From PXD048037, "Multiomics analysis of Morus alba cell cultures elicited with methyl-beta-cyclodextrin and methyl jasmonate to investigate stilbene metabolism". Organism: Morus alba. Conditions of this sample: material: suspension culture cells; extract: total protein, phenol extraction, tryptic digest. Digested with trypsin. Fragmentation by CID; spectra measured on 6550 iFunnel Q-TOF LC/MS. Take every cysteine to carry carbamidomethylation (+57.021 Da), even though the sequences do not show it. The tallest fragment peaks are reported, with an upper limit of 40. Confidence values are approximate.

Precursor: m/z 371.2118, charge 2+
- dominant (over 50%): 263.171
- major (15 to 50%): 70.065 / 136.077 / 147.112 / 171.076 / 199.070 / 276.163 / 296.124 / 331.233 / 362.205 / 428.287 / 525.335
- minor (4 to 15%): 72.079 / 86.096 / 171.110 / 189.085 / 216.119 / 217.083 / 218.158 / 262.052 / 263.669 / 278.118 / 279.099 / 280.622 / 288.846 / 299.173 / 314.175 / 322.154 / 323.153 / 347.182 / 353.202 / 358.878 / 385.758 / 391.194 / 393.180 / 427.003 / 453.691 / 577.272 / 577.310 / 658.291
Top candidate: ESPPALK
Match probability: 0.80
Close rivals: n/a
Neutral mass: 740.409 Da
Peak annotations:
70.07 → imm(P)
86.10 → imm(L/I)
147.11 → y_1
189.09 → a_2
199.07 → b_2-18
217.08 → b_2
263.17 → y_5^2+
296.12 → b_3-18
331.23 → y_3
362.21 → prec-18^2+
393.18 → b_4-18
428.29 → y_4
525.34 → y_5